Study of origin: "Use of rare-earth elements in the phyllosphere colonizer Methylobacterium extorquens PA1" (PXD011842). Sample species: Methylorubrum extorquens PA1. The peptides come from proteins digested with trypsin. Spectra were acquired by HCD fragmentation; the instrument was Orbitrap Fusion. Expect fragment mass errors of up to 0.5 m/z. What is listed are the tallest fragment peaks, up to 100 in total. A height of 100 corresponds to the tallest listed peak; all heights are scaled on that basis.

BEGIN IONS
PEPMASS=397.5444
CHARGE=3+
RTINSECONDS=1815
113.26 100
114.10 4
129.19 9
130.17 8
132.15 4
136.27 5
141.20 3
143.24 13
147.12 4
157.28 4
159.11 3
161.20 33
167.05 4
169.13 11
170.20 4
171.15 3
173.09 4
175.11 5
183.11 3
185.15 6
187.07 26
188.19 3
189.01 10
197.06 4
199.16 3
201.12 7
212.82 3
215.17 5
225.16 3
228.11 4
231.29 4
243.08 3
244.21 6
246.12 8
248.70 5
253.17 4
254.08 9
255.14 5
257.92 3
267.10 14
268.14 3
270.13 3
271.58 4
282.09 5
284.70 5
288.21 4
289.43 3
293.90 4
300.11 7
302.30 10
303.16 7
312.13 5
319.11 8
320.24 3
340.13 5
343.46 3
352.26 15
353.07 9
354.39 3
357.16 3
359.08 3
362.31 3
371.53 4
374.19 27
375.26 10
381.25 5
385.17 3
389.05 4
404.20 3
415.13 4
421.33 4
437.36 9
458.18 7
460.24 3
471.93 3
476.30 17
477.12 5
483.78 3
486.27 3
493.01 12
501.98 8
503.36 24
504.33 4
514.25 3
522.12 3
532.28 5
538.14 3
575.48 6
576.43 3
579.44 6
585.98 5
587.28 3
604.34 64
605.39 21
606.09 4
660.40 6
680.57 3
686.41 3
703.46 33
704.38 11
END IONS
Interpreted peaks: 129.19 y1-H2O | 147.12 y1 | 161.20 a2 | 189.01 b2 | 352.26 y6 2+ | 374.19 y3 | 437.36 y8 2+ | 493.01 y9-H2O 2+ | 503.36 y4 | 504.33 y4 iso1 | 604.34 y5 | 605.39 y5 iso1 | 703.46 y6 | 704.38 y6 iso1
Plausible peptides:
1. GMEGLVTEARK	high
Modifications: none; Formula: C49H87N15O17S; Precursor error: -1.0 ppm; Backbone bonds with an ion: 7 of 10; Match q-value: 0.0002